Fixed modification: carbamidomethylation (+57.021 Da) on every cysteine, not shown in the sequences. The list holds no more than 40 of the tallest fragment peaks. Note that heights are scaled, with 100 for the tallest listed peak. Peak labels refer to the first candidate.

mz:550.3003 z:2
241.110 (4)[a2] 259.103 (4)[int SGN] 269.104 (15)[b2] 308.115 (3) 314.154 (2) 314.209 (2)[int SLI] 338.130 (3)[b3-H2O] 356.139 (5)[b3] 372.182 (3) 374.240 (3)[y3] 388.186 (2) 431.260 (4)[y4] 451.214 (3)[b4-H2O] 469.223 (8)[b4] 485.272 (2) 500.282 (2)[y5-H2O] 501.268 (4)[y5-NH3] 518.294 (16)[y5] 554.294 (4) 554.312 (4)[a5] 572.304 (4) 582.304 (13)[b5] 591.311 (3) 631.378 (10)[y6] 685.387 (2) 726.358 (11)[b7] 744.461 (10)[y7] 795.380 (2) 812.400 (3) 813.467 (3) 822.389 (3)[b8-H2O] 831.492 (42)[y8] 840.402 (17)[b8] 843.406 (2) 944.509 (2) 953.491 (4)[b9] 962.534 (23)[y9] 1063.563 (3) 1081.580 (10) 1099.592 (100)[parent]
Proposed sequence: HMSLISGNIK, probability 0.99
Modified residues: none; Theoretical neutral mass: 1098.5856 Da; Explained intensity: 86%; Protein match: Lipoprotein releasing system transmembrane protein lolE (CCNA_02007, A0A0H3C9A2); Order not shown by the fragments: none

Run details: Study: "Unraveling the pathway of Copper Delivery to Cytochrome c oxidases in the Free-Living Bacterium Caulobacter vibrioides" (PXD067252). Organism(s): Caulobacter vibrioides NA1000. Sample conditions: strain: NA1000; material: whole cells. The digesting enzyme was trypsin. Measurements were performed with timsTOF Pro as the instrument.